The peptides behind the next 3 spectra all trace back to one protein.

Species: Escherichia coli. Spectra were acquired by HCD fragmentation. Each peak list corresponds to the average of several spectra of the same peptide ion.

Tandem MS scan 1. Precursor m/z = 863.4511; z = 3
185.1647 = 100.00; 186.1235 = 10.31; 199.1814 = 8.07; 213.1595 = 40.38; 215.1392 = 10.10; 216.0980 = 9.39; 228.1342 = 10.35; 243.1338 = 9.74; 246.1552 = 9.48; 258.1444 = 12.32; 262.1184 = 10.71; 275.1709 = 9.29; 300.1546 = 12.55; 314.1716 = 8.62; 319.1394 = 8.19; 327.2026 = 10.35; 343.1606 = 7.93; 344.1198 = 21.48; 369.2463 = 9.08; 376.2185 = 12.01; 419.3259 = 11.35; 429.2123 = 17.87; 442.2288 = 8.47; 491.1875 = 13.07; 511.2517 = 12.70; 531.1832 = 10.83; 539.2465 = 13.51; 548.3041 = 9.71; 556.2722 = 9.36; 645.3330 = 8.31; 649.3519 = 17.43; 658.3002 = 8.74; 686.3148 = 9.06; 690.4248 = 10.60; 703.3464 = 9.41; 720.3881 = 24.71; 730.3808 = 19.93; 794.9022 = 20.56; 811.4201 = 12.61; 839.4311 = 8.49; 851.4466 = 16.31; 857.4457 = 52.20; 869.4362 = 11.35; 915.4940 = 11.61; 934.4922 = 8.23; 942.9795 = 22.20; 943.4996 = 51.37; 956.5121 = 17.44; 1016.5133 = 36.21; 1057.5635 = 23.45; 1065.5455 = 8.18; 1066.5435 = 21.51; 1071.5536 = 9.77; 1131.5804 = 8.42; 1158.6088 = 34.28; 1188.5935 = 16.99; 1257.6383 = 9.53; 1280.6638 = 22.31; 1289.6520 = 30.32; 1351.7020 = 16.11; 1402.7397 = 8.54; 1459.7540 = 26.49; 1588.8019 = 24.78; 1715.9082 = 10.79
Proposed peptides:
- VINDNFGII(me)EGLMTTVHATTATQK	99%
Annotated peaks: 185.1647 is a2; 213.1595 is b2; 228.1342 is internal IN; 258.1444 is y2-NH3; 262.1184 is internal NF; 275.1709 is y2; 300.1546 is internal EGL; 314.1716 is internal I(me)EG; 319.1394 is internal NFG; 327.2026 is b3; 343.1606 is internal IND; 344.1198 is internal NDN; 376.2185 is y3; 442.2288 is b4; 491.1875 is internal NDNF; 539.2465 is b5-NH3; 548.3041 is y5; 556.2722 is b5; 645.3330 is y12^2; 649.3519 is y6; 686.3148 is b6-NH3; 703.3464 is b6; 720.3881 is y7; 730.3808 is y14^2; 794.9022 is y15^2; 839.4311 is y8-H2O; 857.4457 is y8; 934.4922 is y18-H2O^2; 943.4996 is y18^2; 956.5121 is y9; 1057.5635 is y10; 1065.5455 is y20-NH3^2; 1071.5536 is b20^2; 1131.5804 is y21^2; 1158.6088 is y11; 1188.5935 is y22^2; 1289.6520 is y12; 1402.7397 is y13; 1459.7540 is y14; 1588.8019 is y15; 1715.9082 is y16

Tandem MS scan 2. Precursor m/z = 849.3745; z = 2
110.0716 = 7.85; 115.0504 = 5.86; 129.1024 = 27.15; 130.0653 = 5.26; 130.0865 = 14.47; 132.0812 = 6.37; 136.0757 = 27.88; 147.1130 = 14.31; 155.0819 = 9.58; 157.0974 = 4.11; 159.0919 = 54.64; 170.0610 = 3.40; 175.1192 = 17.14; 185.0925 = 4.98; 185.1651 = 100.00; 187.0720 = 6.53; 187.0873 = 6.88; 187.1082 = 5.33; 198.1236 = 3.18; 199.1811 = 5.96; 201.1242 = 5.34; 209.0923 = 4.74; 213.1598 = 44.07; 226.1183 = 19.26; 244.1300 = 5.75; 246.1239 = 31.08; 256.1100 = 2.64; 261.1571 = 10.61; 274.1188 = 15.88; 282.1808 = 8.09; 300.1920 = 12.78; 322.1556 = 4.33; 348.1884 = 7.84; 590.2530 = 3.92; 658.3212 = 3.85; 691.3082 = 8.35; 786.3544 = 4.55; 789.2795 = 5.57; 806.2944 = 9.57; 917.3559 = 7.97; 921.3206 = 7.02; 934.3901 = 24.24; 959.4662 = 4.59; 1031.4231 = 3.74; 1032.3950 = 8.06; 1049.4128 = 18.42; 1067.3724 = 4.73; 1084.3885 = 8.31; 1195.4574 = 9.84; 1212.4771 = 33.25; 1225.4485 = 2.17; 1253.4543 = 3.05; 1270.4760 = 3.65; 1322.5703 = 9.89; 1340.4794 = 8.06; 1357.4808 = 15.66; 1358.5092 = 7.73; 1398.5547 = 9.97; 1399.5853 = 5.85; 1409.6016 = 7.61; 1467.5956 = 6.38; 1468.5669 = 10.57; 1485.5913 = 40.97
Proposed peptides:
- LVSWYDNETGYSNK and a sodium ion in place of a proton (+21.982 Da), position not fixed by the fragments	99%
Annotated peaks: 136.0757 is immonium Y; 159.0919 is immonium W; 185.1651 is a2; 187.1082 is internal VS; 213.1598 is b2; 246.1239 is internal SW-CO; 256.1100 is internal SW-H2O; 274.1188 is internal SW; 282.1808 is b3-H2O; 300.1920 is b3; 590.2530 is y5; 691.3082 is y6; 917.3559 is y8-NH3; 934.3901 is y8; 1032.3950 is y9-NH3; 1049.4128 is y9; 1195.4574 is y10-NH3; 1212.4771 is y10; 1398.5547 is y11; 1467.5956 is y12-H2O; 1468.5669 is y12-NH3; 1485.5913 is y12

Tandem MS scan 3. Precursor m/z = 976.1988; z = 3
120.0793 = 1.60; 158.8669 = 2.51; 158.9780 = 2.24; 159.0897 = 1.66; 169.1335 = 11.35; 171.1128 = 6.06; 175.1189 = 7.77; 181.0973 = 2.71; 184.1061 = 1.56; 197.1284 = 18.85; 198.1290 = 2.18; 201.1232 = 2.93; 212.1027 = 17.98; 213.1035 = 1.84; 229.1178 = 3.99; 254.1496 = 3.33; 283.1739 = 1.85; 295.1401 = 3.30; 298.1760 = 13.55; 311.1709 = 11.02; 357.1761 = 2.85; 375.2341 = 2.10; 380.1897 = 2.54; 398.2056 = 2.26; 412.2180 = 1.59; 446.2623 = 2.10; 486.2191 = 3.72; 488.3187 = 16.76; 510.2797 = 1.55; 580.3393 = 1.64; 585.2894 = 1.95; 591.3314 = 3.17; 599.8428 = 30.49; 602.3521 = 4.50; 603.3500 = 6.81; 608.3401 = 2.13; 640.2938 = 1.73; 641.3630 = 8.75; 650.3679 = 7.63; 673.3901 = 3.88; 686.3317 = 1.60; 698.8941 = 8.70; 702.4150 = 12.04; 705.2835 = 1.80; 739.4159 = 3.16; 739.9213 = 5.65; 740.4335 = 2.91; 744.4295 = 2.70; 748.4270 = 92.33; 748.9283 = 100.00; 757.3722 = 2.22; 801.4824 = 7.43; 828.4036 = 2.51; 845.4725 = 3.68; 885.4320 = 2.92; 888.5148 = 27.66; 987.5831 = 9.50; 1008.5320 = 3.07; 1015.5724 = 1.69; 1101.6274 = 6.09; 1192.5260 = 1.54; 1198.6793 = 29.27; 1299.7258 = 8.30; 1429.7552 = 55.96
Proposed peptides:
- PELNGKLTGM(ox)AFRVPTPNVSVVDLTVR	95%
Annotated peaks: 120.0793 is immonium F; 169.1335 is internal VP-CO; 175.1189 is y1; 184.1061 is internal PN-CO; 197.1284 is internal VP; 198.1290 is internal VP isotope; 201.1232 is internal TV; 212.1027 is internal PN; 213.1035 is internal PN isotope; 229.1178 is internal DL; 298.1760 is internal VPT; 311.1709 is b6-H2O^2; 357.1761 is internal ELN; 375.2341 is y3; 398.2056 is internal PNVS; 412.2180 is internal TPNV; 488.3187 is y4; 591.3314 is y11-NH3^2; 599.8428 is y11^2; 603.3500 is y5; 641.3630 is y12-H2O^2; 650.3679 is y12^2; 698.8941 is y13^2; 702.4150 is y6; 739.4159 is y14-H2O^2; 739.9213 is y14-NH3^2; 740.4335 is y14-NH3^2 isotope; 748.4270 is y14^2; 748.9283 is y14^2 isotope; 801.4824 is y7; 888.5148 is y8; 987.5831 is y9; 1101.6274 is y10; 1198.6793 is y11; 1299.7258 is y12

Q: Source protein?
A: Glyceraldehyde-3-phosphate dehydrogenase A (gapA, P0A9B2).

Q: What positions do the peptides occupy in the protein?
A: VINDNFGIIEGLMTTVHATTATQK (161-184), PELNGKLTGMAFRVPTPNVSVVDLTVR (220-246), LVSWYDNETGYSNK (308-321).

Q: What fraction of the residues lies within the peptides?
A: 65 of 331 residues; coverage 20%.